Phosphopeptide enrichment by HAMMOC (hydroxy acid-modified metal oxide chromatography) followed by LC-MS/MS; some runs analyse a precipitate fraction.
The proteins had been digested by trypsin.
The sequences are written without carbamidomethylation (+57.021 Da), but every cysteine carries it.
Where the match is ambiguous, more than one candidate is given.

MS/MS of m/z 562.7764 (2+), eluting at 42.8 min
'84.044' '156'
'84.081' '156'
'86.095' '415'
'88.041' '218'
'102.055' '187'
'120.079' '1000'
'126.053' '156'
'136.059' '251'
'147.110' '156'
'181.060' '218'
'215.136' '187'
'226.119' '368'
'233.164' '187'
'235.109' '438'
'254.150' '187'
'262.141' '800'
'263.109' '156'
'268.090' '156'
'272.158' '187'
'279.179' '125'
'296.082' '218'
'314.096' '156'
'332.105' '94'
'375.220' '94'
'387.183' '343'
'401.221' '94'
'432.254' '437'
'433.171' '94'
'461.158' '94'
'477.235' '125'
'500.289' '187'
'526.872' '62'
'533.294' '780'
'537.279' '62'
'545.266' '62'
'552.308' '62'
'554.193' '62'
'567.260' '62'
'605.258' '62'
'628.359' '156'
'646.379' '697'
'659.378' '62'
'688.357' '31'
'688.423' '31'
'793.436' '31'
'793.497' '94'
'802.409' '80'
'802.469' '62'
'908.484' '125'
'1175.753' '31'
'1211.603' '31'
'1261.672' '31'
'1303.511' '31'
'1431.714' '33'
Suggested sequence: ESDFLTGLDK [confident, 99%]
Formula: C49H77N11O19
Monoisotopic mass: 1123.5397 Da
Error: -1.3 ppm
Intensity explained: 65%
Bonds covered: 8 of 9
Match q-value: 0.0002
Neutral mass: 1123.538 Da
Order not shown by the fragments: E1-S2
Fragment assignments: immonium E-H2O 84.04, immonium K-NH3 84.08, immonium L/I 86.10, immonium D 88.04, a1+ 102.06, immonium F 120.08, y1+ 147.11, int LT 215.14, int LTG-H2O 254.15, y2+ 262.14, int LTG 272.16, b3-H2O+ 314.10, b3+ 332.11, y3+ 375.22, int TGLD 387.18, y4+ 432.25, b4-H2O+ 461.16, int DFLT 477.24, y5+ 533.29, y6-H2O+ 628.36, y6+ 646.38, y7+ 793.44, y8+ 908.48